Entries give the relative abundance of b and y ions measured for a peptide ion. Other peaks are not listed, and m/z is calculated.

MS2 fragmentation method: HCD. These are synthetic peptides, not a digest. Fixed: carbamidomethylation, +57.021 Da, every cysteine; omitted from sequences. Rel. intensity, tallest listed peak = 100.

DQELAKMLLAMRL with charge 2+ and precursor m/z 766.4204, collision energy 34
  132.102/10 = y1
  244.093/70 = b2
  288.203/6 = y2
  373.135/100 = b3
  419.243/11 = y3
  486.219/27 = b4
  488.296/9 = y8^2
  490.281/26 = y4
  557.257/7 = b5
  580.356/6 = y10^2
  603.365/33 = y5
  644.878/10 = y11^2
  708.907/16 = y12^2
  716.449/40 = y6
  816.392/6 = b7
  847.489/83 = y7
  975.584/68 = y8
  1042.560/5 = b9
  1046.621/83 = y9
  1113.597/4 = b10
  1159.705/27 = y10
  1288.748/16 = y11

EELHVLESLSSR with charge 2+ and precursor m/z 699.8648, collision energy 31
  175.119/14 = y1
  259.092/24 = b2
  262.151/4 = y2
  349.183/6 = y3
  361.198/3 = b6^2
  372.177/4 = b3
  462.267/4 = y4
  509.235/38 = b4
  514.280/45 = y9^2
  549.299/27 = y5
  570.822/11 = y10^2
  608.304/21 = b5
  635.344/4 = y11^2
  678.342/33 = y6
  721.388/5 = b6
  791.426/100 = y7
  850.430/3 = b7
  890.494/69 = y8
  937.463/2 = b8
  1027.553/20 = y9
  1140.637/4 = y10

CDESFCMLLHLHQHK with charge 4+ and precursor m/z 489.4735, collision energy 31
  147.113/20 = y1
  276.065/36 = b2
  284.172/24 = y2
  331.690/1 = y5^2
  342.538/2 = y8^3
  400.220/53 = y6^2
  405.107/37 = b3
  412.230/8 = y3
  439.562/6 = y10^3
  456.762/46 = y7^2
  488.585/2 = y11^3
  492.139/78 = b4
  513.304/67 = y8^2
  549.289/31 = y4
  578.824/100 = y9^2
  639.208/11 = b5
  658.839/51 = y10^2
  662.373/31 = y5
  732.374/2 = y11^2
  799.239/9 = b6
  799.432/32 = y6
  912.516/12 = y7
  1025.600/5 = y8

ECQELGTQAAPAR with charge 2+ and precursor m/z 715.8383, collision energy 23
  246.156/3 = y2
  290.081/13 = b2
  343.209/100 = y3
  414.246/33 = y4
  418.139/8 = b3
  485.283/24 = y5
  547.182/14 = b4
  571.302/9 = y11^2
  613.342/18 = y6
  651.317/12 = y12^2
  660.266/16 = b5
  714.389/20 = y7
  717.287/3 = b6
  771.411/95 = y8
  884.495/38 = y9
  946.393/4 = b8
  1013.537/21 = y10
  1017.431/7 = b9
  1088.468/16 = b10
  1141.596/17 = y11

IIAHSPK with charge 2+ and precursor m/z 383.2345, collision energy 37
  147.113/33 = y1
  227.175/14 = b2
  234.632/9 = y4^2
  244.166/78 = y2
  270.150/7 = y5^2
  326.692/5 = y6^2
  331.198/100 = y3
  435.271/1 = b4
  468.257/15 = y4
  539.294/46 = y5
  652.378/17 = y6

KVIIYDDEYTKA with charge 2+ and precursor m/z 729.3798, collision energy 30
  218.150/51 = y2
  228.171/32 = b2
  319.198/27 = y3
  341.255/51 = b3
  454.339/32 = b4
  482.261/19 = y4
  559.256/3 = y9^2
  611.304/16 = y5
  617.402/11 = b5
  726.330/22 = y6
  732.429/11 = b6
  841.357/27 = y7
  847.456/11 = b7
  976.499/22 = b8
  1004.421/81 = y8
  1117.505/68 = y9
  1139.562/24 = b9
  1230.589/100 = y10
  1240.610/27 = b10
  1329.657/30 = y11

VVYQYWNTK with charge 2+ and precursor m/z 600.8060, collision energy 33
  147.113/11 = y1
  199.144/62 = b2
  248.160/19 = y2
  356.177/1 = y5^2
  362.207/59 = b3
  420.206/1 = y6^2
  490.266/2 = b4
  501.738/4 = y7^2
  548.283/56 = y4
  653.329/1 = b5
  711.346/100 = y5
  839.409/34 = b6
  953.452/4 = b7
  1002.468/83 = y7
  1101.536/10 = y8

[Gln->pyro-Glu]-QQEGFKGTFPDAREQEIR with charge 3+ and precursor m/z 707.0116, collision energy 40
  175.119/53 = y1
  240.098/65 = b2
  288.203/70 = y2
  369.140/23 = b3
  417.246/3 = y3
  426.162/19 = b4
  451.246/100 = y7^2
  508.760/2 = y8^2
  545.304/11 = y4
  557.286/11 = y9^2
  630.820/11 = y10^2
  674.347/15 = y5
  681.344/6 = y11^2
  709.855/39 = y12^2
  758.347/3 = b7
  773.902/15 = y13^2
  859.394/3 = b8
  875.947/6 = y15^2
  940.469/4 = y16^2
  1103.516/4 = b10